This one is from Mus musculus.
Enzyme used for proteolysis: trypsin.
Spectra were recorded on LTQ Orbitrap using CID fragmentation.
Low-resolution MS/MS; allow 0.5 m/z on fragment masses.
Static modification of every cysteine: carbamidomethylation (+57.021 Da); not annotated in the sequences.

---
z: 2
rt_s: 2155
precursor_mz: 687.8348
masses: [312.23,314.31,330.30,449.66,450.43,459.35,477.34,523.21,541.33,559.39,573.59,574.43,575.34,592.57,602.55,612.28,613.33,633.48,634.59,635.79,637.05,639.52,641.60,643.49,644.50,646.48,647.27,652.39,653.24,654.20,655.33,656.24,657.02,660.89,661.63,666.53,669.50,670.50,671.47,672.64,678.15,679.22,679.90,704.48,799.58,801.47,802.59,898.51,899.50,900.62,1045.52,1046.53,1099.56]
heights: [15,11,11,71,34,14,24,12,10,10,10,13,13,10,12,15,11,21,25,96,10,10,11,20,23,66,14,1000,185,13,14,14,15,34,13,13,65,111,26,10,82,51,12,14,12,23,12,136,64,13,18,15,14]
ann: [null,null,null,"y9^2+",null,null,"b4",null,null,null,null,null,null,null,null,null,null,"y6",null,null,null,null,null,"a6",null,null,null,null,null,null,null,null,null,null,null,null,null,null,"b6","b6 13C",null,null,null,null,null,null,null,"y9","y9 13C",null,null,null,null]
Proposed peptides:
  LSEFPPASQADGR (fairly high, 90%)
Mods: none
Precursor error: -1.8 ppm
Share of listed intensity explained: 15%
Cleavages seen: 3 of 12
Observed mass: 1373.655 Da
Residues whose order the peaks leave open: L1-F4, S8-R13